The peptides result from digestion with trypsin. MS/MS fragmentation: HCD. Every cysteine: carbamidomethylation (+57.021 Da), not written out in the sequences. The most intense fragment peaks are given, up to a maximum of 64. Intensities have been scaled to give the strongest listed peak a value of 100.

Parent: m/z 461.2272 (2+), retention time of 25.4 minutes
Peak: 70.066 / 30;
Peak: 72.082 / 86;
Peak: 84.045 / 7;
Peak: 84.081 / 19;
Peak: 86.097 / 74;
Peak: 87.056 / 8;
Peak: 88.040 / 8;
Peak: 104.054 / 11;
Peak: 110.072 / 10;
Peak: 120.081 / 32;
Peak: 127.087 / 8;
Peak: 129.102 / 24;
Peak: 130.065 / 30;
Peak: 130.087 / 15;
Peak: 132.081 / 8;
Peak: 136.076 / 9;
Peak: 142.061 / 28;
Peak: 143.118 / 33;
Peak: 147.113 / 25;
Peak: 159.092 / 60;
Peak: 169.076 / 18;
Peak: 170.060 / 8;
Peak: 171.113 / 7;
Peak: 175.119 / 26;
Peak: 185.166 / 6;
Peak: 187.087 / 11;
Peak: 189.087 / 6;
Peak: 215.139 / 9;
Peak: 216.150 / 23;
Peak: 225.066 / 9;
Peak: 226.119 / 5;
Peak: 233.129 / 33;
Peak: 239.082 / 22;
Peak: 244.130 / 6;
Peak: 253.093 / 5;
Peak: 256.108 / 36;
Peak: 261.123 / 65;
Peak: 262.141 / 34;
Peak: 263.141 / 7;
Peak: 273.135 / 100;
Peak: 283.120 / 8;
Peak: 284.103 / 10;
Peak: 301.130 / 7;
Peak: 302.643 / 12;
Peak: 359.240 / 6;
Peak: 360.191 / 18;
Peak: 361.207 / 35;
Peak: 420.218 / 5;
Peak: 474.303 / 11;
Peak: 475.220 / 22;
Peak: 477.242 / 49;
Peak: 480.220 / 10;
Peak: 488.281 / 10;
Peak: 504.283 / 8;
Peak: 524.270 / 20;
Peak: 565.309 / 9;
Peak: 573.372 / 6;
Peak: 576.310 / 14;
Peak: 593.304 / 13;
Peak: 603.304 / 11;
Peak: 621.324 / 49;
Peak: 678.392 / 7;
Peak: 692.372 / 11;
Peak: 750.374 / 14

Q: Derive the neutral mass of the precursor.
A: Subtract 1.00728 from the m/z and multiply the result by 2: 920.440 Da.

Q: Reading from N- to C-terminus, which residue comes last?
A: It is lysine (K).

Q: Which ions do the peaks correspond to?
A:
147.113 → y1+ +K
262.141 → y2+ +D
361.207 → y3+ +V
524.270 → y4+ +Y
621.324 → y5+ +P
301.130 → b2+ +NW
129.102 → y1-H2O+
130.087 → y1-NH3+
244.130 → y2-H2O+
283.120 → b2-H2O+
284.103 → b2-NH3+
87.056 → a1+
273.135 → a2+
360.191 → internal PYV
475.220 → internal PYVD
70.066 → immonium P
72.082 → immonium V
84.081 → immonium K-NH3
88.040 → immonium D
136.076 → immonium Y
159.092 → immonium W

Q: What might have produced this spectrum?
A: NWPYVDK
Probability: 99%
Close rivals: none
Another precursor seems to contribute: GAVHDIVLVGGSTR, 3+, precursor 460.92. Ions: y1+ 175.119, y4+ 420.218, y5+ 477.242, b5+ 480.220, y6+ 576.310, b6+ 593.304, b7+ 692.372